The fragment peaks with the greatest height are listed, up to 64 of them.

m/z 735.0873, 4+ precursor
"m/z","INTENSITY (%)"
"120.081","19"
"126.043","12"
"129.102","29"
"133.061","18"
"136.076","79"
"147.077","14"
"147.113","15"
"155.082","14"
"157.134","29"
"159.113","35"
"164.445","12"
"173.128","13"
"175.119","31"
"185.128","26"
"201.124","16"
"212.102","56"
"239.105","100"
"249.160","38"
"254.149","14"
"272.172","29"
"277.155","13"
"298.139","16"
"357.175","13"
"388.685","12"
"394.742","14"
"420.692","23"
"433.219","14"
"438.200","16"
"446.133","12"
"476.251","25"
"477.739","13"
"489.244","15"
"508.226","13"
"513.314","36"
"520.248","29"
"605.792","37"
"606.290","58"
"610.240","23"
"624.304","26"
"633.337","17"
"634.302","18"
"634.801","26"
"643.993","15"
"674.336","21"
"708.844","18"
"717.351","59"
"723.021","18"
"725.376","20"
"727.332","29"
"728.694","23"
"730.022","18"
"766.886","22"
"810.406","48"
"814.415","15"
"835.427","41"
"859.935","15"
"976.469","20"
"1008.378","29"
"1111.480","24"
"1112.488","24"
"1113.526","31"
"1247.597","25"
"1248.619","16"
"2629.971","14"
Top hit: ESRMSGEC(+57.02)APNVSVSVSTSHTTISGGGSR (0.90)
Modified residues: carbamidomethylation on C8
Precursor error: -5.2 ppm
Intensity explained: 26%
Bond coverage: 11 of 28
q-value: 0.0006
From protein: Keratin, type II cytoskeletal 1 (KRT1, P04264)
Neutral mass: 2936.320 Da
Cleavage: one end was not made by the enzyme
Order taken from the database: E1-A9, P10-N11, S15-V16, S17-H20, G25-S28
Assignments:
ion	m/z
y_1+	175.119
y_5+	433.219
y_10-H2O++	477.739
y_6+	520.248
b_11++	610.240
y_13++	624.304
y_7+	633.337
y_20+++	643.993
y_15-NH3++	708.844
y_15++	717.351
y_16++	766.886
y_17++	810.406
y_9+	835.427
y_18++	859.935
b_9+	1008.378
y_13+	1247.597

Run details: Material from Homo sapiens was analysed. Sample details: strain: SMS-CTR; material: rhabdomyosarcoma cell line; genotype: HRAS Q61K mutant; extract: multiplexed kinase inhibitor bead enrichment. The proteins underwent trypsin digestion. Acquisition details: instrument Q Exactive HF, fragmentation HCD.